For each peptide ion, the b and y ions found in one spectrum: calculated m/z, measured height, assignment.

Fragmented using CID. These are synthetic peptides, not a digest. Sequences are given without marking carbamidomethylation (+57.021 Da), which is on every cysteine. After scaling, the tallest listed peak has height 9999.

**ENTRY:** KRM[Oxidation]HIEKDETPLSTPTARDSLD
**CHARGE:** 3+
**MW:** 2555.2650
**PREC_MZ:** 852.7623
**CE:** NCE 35
(874.427,9999) <y8+>
(1272.643,7309) <y12+>
(642.822,6152) <b10++>
(1062.506,5576) <y10+>
(747.890,3654) <b12++>
(975.474,3654) <y9+>
(841.930,2885) <b14++>
(791.406,2693) <b13++>
(527.777,1731) <b8++>
(592.298,1731) <b9++>
(636.825,1731) <y12++>
(811.424,1538) <b6+>
(976.499,1538) <b17++>
(777.374,1346) <y7+>
(873.431,1346) <y16++>
(682.382,1153) <b5+>
(1175.590,1153) <y11+>
(470.263,961) <b7++>
(1502.733,961) <y14+>
(437.717,769) <y8++>
(569.298,769) <b4+>
(691.348,769) <b11++>
(1054.546,769) <b8+>
(1284.636,769) <b10+>
(1373.691,769) <y13+>
(605.289,577) <y5+>
(676.326,577) <y6+>
(687.349,577) <y13++>
(751.870,577) <y14++>
(937.953,577) <y17++>
(939.519,577) <b7+>
(1136.542,577) <y20++>
(406.216,384) <b6++>
(488.241,384) <y9++>
(588.299,384) <y11++>
(940.980,384) <b16++>
(994.495,384) <y18++>
(1112.063,384) <b19++>
(1183.589,384) <b9+>
(1617.760,384) <y15+>

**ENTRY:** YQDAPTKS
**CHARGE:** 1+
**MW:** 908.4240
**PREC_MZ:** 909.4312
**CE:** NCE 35
(432.245,9999) <y4+>
(503.282,7699) <y5+>
(804.389,2400) <b7+>
(676.294,1300) <b6+>
(478.193,1200) <b4+>
(618.309,1200) <y6+>
(335.193,200) <y3+>
(575.246,100) <b5+>

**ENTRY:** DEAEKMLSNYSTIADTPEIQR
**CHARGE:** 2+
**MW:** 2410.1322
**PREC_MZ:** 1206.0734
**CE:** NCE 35
(743.405,9999) <y6+>
(929.469,5800) <y8+>
(1668.742,4199) <b15+>
(1594.771,3701) <y14+>
(642.357,3200) <y5+>
(1230.632,3100) <y11+>
(1148.560,2800) <y20++>
(858.432,2300) <y7+>
(1707.855,1999) <y15+>
(1393.696,1800) <y12+>
(1143.600,1700) <y10+>
(1507.739,1700) <y13+>
(983.999,1600) <y17++>
(1042.553,1600) <y9+>
(817.376,1500) <b7+>
(1084.039,1400) <y19++>
(1838.895,1300) <y16+>
(704.292,1200) <b6+>
(1482.678,1200) <b13+>
(1769.790,1000) <b16+>
(416.262,700) <y3+>
(1181.514,600) <b10+>
(1553.715,600) <b14+>
(573.251,500) <b5+>
(904.408,500) <b8+>
(1018.451,500) <b9+>
(1048.520,500) <y18++>
(445.157,400) <b4+>
(1268.546,300) <b11+>
(1369.594,300) <b12+>
(545.304,200) <y4+>
(1995.885,200) <b18+>
(1966.990,100) <y17+>

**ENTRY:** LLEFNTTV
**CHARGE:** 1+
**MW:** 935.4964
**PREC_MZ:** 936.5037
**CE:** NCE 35
(819.425,9999) <b7+>
(718.377,8280) <b6+>
(617.329,4375) <b5+>
(710.336,2656) <y6+>
(581.293,2500) <y5+>
(503.286,1719) <b4+>
(356.218,1094) <b3+>
(434.225,937) <y4+>